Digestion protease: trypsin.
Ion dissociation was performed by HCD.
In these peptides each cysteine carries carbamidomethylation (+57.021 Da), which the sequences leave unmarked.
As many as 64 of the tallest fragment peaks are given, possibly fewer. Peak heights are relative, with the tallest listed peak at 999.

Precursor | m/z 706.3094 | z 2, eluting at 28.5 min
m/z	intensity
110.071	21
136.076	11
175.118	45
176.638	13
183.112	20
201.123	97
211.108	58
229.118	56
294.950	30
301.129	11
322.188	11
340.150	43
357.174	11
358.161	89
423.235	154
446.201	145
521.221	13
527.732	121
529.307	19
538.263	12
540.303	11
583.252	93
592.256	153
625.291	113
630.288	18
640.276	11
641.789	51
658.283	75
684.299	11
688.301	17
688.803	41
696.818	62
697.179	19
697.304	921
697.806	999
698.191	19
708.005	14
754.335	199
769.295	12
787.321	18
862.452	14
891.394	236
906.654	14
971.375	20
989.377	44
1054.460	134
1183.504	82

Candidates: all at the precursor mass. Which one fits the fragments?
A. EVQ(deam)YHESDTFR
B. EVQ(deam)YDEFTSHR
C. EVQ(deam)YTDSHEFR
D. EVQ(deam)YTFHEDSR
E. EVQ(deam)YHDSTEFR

Option: A; peptide: EVQ(deam)YHESDTFR.

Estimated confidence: 99%
Annotation: 697.806 is prec-NH3++, 697.304 is prec-H2O++, 891.394 is y7, 754.335 is y6, 423.235 is y3, 592.256 is y9++, 446.201 is y7++, 1054.460 is y8, 527.732 is y8++, 625.291 is y5, 201.123 is a2, 583.252 is y9-H2O++, 358.161 is b3, 1183.504 is y9, 658.283 is b5, 211.108 is b2-H2O, 229.118 is b2, 641.789 is y10++, 175.118 is y1, 989.377 is b8, 340.150 is b3-H2O, 110.071 is immonium H, 971.375 is b8-H2O, 630.288 is a5, 787.321 is b6, 521.221 is b4, 538.263 is y4, 301.129 is int. YH, 136.076 is immonium Y, 640.276 is b5-H2O, 322.188 is y2